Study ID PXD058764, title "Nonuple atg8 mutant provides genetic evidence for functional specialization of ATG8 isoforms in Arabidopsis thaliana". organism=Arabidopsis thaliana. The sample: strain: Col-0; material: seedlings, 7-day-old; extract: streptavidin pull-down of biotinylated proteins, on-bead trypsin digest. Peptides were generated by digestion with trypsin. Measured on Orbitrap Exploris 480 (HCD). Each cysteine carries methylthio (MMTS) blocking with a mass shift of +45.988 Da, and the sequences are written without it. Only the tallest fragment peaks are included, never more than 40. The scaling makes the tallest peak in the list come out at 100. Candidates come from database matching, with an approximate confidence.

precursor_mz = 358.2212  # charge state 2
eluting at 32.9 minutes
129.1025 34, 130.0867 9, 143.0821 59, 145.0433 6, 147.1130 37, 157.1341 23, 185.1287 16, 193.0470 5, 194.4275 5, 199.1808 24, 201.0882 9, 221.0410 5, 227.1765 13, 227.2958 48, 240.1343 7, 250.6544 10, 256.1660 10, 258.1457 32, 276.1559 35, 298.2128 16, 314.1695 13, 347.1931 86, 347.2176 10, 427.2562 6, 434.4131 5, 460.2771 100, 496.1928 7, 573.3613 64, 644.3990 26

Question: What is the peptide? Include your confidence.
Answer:
1. AAILAEK [high]

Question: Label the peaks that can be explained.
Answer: 147.1130 = y1, 276.1559 = y2, 347.1931 = y3, 460.2771 = y4, 573.3613 = y5, 644.3990 = y6, 143.0821 = b2, 256.1660 = b3, 129.1025 = y1-H2O, 130.0867 = y1-NH3, 258.1457 = y2-H2O, 157.1341 = internal-AI-CO, 185.1287 = internal-AI, 199.1808 = internal-IL-CO, 201.0882 = internal-AE, 227.1765 = internal-IL, 298.2128 = internal-AIL, 314.1695 = internal-LAE, 427.2562 = internal-ILAE

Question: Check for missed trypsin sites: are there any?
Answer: No.

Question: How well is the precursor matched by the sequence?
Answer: Error in ppm: +0.4 (calculated m/z 358.2211).

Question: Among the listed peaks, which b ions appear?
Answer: b2 and b3.